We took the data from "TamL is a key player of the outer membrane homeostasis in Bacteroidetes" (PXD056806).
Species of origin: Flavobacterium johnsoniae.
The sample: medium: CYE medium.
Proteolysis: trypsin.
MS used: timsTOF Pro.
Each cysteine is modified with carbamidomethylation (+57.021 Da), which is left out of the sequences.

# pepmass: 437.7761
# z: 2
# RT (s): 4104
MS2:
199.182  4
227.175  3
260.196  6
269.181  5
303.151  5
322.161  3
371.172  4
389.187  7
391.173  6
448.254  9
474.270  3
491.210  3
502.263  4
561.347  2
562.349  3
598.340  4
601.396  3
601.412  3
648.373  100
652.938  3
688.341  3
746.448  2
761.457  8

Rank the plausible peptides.
LISLMGLK (near certain, 99%)

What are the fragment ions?
- y2 +LK, 260.196
- y4 +MG, 448.254
- y5 +L, 561.347
- y6 +S, 648.373
- y7 +I, 761.457
- b2 +LI, 227.175
- a2, 199.182
- SLMG internal, 389.187

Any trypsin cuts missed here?
It has none.

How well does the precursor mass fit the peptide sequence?
Computed m/z 437.7752, giving +2.2 ppm error.

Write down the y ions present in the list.
y2, y4, y5, y6 and y7.